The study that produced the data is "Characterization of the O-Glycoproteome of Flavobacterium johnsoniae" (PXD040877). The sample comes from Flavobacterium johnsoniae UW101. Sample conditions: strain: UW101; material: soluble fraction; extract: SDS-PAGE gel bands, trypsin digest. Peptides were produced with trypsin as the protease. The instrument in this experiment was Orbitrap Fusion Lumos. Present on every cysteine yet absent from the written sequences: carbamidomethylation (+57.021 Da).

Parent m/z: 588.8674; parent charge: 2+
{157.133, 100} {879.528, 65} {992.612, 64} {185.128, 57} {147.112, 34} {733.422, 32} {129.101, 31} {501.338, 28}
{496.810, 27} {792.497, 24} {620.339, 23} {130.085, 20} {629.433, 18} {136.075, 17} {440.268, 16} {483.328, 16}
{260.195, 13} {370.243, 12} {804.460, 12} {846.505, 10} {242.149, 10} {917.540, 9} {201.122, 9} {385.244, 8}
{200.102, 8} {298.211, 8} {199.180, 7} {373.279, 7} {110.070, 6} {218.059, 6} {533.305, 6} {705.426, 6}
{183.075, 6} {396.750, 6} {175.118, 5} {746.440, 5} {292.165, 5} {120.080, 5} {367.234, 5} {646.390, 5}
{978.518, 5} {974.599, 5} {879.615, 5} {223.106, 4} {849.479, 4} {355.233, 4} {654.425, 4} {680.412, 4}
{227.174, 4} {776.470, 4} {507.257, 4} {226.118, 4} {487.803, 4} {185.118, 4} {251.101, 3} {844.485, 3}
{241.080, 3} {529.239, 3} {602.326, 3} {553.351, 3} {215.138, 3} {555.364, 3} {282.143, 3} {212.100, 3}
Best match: AILSYKGALLK
Match probability: 99%
Modifications: none; Chemical formula: C56H97N13O14; Monoisotopic mass: 1175.7278 Da; Bond coverage: 10 of 10; Source protein: Small ribosomal subunit protein bS16 (rpsP, A5FKD9); Location: 72-82; Observed mass: 1175.720 Da; Order taken from the database: none
Peak annotations:
  157.13 a2
  879.53 y8
  992.61 y9
  185.13 b2
  147.11 y1
  733.42 b7
  129.10 y1-H2O
  501.34 y5
  496.81 y9^2
  792.50 y7
  130.09 y1-NH3
  629.43 y6
  136.08 imm(Y)
  440.27 y8^2
  260.20 y2
  370.24 internal KGAL
  804.46 b8
  242.15 internal GAL
  917.54 b9
  201.12 internal LS
  385.24 b4
  298.21 b3
  199.18 internal IL-CO
  373.28 y3
  705.43 a7
  396.75 y7^2
  292.17 internal YK
  367.23 b4-H2O
  974.60 y9-H2O
  223.11 internal SY-CO
  355.23 internal GALL
  227.17 internal IL
  776.47 a8
  487.80 y9-H2O^2
  251.10 internal SY
  553.35 y10^2